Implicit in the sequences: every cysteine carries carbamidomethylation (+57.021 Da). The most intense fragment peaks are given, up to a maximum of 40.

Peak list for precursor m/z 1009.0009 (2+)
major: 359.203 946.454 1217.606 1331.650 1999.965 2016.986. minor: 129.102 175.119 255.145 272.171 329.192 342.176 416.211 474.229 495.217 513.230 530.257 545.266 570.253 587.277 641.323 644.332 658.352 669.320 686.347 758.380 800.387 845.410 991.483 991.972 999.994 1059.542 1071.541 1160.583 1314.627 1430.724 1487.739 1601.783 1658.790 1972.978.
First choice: KGTENGVNGTLTSNVADSPR
Confidence: high
Also possible: nothing close
Mods: none; Precursor error: +0.0 ppm; Explained intensity: 90%; Bond coverage: 16 of 19
Assigned peaks: 2016.986 = prec+; 359.203 = y3+; 1331.650 = y13+; 946.454 = y9+; 1217.606 = y12+; 1059.542 = y10+; 1487.739 = y15+; 845.410 = y8+; 999.994 = prec-H2O++; 545.266 = y5+; 1160.583 = y11+; 686.347 = b7+; 272.171 = y2+; 1601.783 = y16+; 1430.724 = y14+; 658.352 = a7+; 1314.627 = y13-NH3+; 513.230 = b5-NH3+; 255.145 = y2-NH3+; 758.380 = y7+; 474.229 = y4+; 530.257 = b5+; 800.387 = b8+; 175.119 = y1+; 416.211 = b4+; 669.320 = b7-NH3+; 644.332 = y6+; 587.277 = b6+; 342.176 = y3-NH3+; 1071.541 = b11+; 1658.790 = b17+; 570.253 = b6-NH3+

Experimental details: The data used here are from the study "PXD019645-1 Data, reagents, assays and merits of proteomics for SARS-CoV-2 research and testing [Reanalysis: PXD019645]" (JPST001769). The protease here was trypsin. Mass spectrometer used: Orbitrap Fusion Lumos.